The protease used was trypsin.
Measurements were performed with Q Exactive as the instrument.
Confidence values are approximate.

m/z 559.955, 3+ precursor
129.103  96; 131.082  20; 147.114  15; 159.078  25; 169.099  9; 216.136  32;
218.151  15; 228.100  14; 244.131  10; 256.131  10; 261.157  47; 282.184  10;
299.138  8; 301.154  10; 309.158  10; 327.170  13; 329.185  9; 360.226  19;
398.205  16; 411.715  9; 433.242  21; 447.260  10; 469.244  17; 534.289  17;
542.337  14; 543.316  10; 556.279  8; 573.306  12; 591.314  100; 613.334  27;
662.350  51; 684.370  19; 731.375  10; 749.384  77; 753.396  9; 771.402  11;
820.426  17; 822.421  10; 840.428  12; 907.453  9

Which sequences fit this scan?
{"SKPASAAASSASAGTSQAK": 0.99}

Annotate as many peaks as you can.
129.10,y1-H2O
131.08,internal-AS-CO
147.11,y1
159.08,internal-AS
169.10,internal-PA
216.14,b2
218.15,y2
256.13,internal-PAS
301.15,internal-ASAA
327.17,internal-PASA
329.19,y3-NH3
398.21,internal-PASAA
433.24,y4
469.24,internal-PASAAA
534.29,y5
573.31,y6-H2O
591.31,y6
613.33,b7
662.35,y7
684.37,b8
731.38,y8-H2O
749.38,y8
753.40,b9-H2O
771.40,b9
820.43,y9
840.43,b10-H2O
907.45,y10

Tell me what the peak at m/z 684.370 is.
At m/z 684.370 the ion is b8, which denotes the first 8 residues (SKPASAAA), charge 1+.

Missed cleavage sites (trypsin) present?
Zero missed sites.